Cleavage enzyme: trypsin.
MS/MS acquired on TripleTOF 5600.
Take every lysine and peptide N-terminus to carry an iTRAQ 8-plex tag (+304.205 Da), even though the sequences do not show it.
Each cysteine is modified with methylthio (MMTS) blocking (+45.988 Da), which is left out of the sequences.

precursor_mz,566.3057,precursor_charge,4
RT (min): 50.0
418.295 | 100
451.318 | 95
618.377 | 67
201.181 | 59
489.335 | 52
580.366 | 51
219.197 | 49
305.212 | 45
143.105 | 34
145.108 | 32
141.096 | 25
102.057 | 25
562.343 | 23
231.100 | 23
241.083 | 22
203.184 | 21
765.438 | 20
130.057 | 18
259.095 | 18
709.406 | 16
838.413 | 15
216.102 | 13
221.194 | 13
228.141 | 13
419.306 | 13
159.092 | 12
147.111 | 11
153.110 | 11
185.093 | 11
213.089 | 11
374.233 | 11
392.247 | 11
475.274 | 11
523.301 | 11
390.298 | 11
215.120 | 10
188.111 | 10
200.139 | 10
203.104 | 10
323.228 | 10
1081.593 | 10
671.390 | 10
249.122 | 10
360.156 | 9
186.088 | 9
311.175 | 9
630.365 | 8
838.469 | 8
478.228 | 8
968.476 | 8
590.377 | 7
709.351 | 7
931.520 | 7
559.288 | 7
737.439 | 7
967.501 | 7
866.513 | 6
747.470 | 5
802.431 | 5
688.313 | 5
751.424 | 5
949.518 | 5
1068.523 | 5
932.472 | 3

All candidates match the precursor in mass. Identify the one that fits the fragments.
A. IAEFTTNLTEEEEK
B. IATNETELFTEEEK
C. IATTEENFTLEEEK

Option A. Counting the matched b and y ions gives 10 for A, 6 for B and 7 for C.

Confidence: firm
Fragment matches: b1 418.295, y1 451.318, b3 618.377, b2 489.335, y2 580.366, cleaved tag 305.212, Imm-E 102.057, y2-H2O 562.343, b4 765.438, y3 709.406, a1 390.298, b7 1081.593, a3 590.377, y5 967.501, b6-H2O 949.518, y6 1068.523